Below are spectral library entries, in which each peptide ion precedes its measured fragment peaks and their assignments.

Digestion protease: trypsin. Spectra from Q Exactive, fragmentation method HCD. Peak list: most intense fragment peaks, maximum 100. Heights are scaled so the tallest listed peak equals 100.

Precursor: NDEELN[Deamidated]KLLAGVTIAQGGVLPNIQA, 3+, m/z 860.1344
183.114 5 VT-H2O internal
187.145 8 TI-CO internal
200.104 46 y2-H2O
200.140 4 NI-CO internal
201.088 31 y2-NH3
201.125 5 VT internal
211.145 6 LP internal
212.104 48 PN internal
215.140 10 TI internal
218.115 28 y2
226.120 5
228.135 5 NI internal
229.120 5 LN[Deamidated] internal
230.078 9 b2
240.135 7
242.151 12 IQ internal
243.135 7 EL internal
260.161 5
280.167 7
286.176 6 TIA internal
297.157 5
297.193 12
311.173 12
313.189 4 y3-H2O
316.131 12
325.188 47 LPN internal
327.204 6 GGVL internal
331.199 7 y3
342.215 7
359.121 7 b3
424.256 6 VLPN internal
426.309 5 KLLA internal
429.214 8
436.221 11
438.236 8
438.273 11 LPNI internal
442.269 5
453.247 32 PNIQ internal
455.265 5
471.257 4
488.164 15 b4
510.271 5
521.275 6
525.269 14 y5-NH3
526.301 8
528.284 7
542.296 100 y5
545.244 5
566.332 7
571.294 5 b10 2+
582.400 4
594.362 5
599.805 13 b11 2+
601.250 6 b5
609.337 7
627.347 4
649.339 10 b12 2+
650.333 4
651.390 12
655.381 26 y6
658.329 5
666.362 4
690.857 44 b13-H2O 2+
697.429 4
699.864 16 b13 2+
700.366 20 b13 2+ iso1
716.275 11 b6
737.397 6
740.432 8
747.399 15 b14-H2O 2+
762.419 9
779.444 10
791.923 8 b15 2+
844.373 7 b7
850.480 12
868.495 4 y9
869.493 5
884.465 12 b17 2+
912.980 5 b18 2+
936.483 5
937.483 7
957.453 17 b8
996.550 5 y10
997.555 6
1010.540 6 b20-NH3 2+
1050.569 7 y11-NH3
1064.615 5
1070.542 35 b9
1078.579 6
1098.068 8
1141.581 31 b10
1198.602 23 b11
1297.670 31 b12
1312.665 5
1380.709 18 b13-H2O
1398.717 11 b13
1493.778 7
1511.804 8 b14
1582.835 7 b15
2037.091 9 b20
Posterior probability: 99%